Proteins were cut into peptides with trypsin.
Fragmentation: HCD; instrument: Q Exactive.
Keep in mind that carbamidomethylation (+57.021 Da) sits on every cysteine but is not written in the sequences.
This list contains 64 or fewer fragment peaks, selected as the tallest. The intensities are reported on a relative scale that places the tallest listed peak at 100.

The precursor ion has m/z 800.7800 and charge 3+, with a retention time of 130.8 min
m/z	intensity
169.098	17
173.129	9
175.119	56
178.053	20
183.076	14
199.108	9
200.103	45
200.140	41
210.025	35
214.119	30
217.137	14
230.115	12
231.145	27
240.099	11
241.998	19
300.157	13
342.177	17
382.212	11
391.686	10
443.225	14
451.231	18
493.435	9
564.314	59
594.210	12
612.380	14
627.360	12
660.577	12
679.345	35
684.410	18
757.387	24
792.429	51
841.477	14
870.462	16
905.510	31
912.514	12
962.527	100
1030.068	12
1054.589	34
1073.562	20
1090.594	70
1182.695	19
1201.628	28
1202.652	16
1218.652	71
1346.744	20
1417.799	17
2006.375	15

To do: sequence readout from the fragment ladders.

The precursor is at m/z 800.7800, its charge is 3+, and its neutral mass is 2399.318 Da.

The y ions, taken from the C-terminus, build up from water plus a proton (19.018):
y1 175.119: +156.101 = R
y3 451.231: +276.112 = a gap that could be E + F
y4 564.314: +113.083 = L/I
y5 679.345: +115.031 = D
y6 792.429: +113.084 = L/I
y7 905.510: +113.081 = L/I
y8 962.527: +57.017 = G
y9 1090.594: +128.067 = Q
y10 1218.652: +128.058 = Q
y11 1346.744: +128.092 = K
y12 1417.799: +71.055 = A
Step from the final y ion to the whole peptide (MH+): 982.53 = unidentified residues

With a proton (1.007) as the starting point, the b ladder from the N-terminus reads:
b ion 214.119: +213.112 = a gap that could be G + R, or N + V
b ion 342.177: +128.058 = Q
b ion 443.225: +101.048 = T
b ion 684.410: +241.185 = a gap that could be K + L/I
b ion 870.462: +186.052 = a gap that could be A + D, or E + G
b ion 1054.589: +184.127 = a gap that could be A + L/I
b ion 1182.695: +128.106 = K

The complement of y 1417.799 lies 113.07 from b 870.462: L/I

These steps get as far as <gap 213.112>QT<gap 241.185><gap 186.052>LAKQQGLLDL<gap 276.112>R, leaving the gaps open. L is written for L/I.

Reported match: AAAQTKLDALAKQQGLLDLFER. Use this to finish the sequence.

- AAA: calculated 213.111, observed 213.112
- KL: calculated 241.179, observed 241.185
- DA: calculated 186.064, observed 186.052
- FE: calculated 276.111, observed 276.112
The peptide's calculated mass is 2399.317 Da.

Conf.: 0.99
Matched peaks: 175.119 (y1); 451.231 (y3); 564.314 (y4); 679.345 (y5); 792.429 (y6); 905.510 (y7); 962.527 (y8); 1090.594 (y9); 1218.652 (y10); 1346.744 (y11); 1417.799 (y12); 214.119 (b3); 342.177 (b4); 443.225 (b5); 684.410 (b7); 870.462 (b9); 1054.589 (b11); 1182.695 (b12); 1073.562 (y9-NH3); 1201.628 (y10-NH3); 200.103 (int(AQ)); 200.140 (int(AK)); 230.115 (int(QT)); 300.157 (int(LDA))